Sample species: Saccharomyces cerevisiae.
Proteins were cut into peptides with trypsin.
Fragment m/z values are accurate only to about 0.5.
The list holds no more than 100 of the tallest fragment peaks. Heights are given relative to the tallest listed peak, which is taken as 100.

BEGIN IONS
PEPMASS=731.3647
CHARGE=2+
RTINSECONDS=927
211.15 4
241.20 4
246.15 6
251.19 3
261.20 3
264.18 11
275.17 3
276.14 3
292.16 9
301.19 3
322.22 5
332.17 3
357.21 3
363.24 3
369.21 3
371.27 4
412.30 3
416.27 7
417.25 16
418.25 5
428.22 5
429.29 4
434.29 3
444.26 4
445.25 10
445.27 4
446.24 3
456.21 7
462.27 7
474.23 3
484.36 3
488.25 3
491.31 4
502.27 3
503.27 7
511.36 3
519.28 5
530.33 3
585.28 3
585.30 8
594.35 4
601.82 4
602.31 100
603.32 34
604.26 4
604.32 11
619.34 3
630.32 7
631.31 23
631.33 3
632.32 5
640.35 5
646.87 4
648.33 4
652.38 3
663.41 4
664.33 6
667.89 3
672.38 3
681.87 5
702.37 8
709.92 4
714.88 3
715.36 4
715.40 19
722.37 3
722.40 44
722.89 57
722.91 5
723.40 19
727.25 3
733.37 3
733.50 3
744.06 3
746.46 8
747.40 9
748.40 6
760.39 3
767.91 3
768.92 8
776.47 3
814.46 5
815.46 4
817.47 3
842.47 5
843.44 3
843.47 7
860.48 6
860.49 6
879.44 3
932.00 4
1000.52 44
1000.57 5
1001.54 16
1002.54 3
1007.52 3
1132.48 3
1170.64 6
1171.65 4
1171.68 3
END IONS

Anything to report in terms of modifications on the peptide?
No, none.

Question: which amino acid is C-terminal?
K = lysine.

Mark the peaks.
a2 (264.18), b2-NH3 (275.17), y2 (276.14), b2 (292.16), b3-NH3 (332.17), a4 (434.29), b4-H2O (444.26), b4-NH3 (445.25), b4 (462.27), y4-NH3 (488.25), a5 (491.31), b5-NH3 (502.27), b5 (519.28), y5-NH3 (585.30), y5 (602.31), y5 iso1 (603.32), b6-H2O (630.32), b6-NH3 (631.31), b6 (648.33), y6 (715.40), precursor-H2O++ (722.40), b7 (747.40), y7 (814.46), b8-H2O (842.47), b8-NH3 (843.47), b8 (860.48), y9 (1000.52), y11 (1170.64), y11 iso1 (1171.65)

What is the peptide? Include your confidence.
#1 QYGIGEVIPNDEK 0.99

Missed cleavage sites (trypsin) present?
Zero missed sites.

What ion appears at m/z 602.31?
m/z 602.31 is labelled y5, which refers to the last 5 residues (PNDEK), charge 1+.

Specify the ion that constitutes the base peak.
What appears at m/z 602.31 is y5, namely the last 5 residues (PNDEK), charge 1+.